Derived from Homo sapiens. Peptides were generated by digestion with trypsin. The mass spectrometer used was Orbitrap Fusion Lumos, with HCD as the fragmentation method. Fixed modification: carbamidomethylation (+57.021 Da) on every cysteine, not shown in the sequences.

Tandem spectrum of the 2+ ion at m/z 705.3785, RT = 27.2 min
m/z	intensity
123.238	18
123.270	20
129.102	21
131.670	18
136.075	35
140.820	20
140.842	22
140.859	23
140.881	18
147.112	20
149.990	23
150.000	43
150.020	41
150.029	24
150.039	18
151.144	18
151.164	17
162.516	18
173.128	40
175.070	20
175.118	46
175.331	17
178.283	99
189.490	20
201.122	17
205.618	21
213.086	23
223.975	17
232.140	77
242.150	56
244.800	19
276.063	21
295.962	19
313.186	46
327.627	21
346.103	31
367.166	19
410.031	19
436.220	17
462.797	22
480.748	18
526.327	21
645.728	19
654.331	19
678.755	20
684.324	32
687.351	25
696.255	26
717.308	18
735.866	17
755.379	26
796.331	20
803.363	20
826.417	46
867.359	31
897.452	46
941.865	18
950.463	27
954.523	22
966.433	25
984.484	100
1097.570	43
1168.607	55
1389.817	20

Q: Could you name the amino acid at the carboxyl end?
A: R, that is, arginine.

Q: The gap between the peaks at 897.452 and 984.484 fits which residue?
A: Here the gap is 87.032, a match for serine (S) with its residue mass of 87.032.

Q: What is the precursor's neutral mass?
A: 1408.742 Da, calculated as (m/z − 1.00728) × 2.

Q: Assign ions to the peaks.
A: y1 +R (175.12) | y6 (654.33) | y7 +T (755.38) | y8 +A (826.42) | y9 +A (897.45) | y10 +S (984.48) | y11 +L (1097.57) | y12 +A (1168.61) | b2 +LQ (242.15) | b3 +A (313.19)

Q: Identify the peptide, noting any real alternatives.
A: LQALSAATAEHAAR
Conf.: 99%
Close rivals: nothing close

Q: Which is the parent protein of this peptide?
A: Ras association domain-containing protein 7 (RASSF7, Q02833), residues 193 to 206.

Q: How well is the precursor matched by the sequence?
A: Taking 705.3784 as the calculated m/z, the error equals +0.1 ppm.

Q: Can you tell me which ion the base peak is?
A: The signal at m/z 984.484 is annotated y10: the last 10 residues (SAATAEHAAR), charge 1+.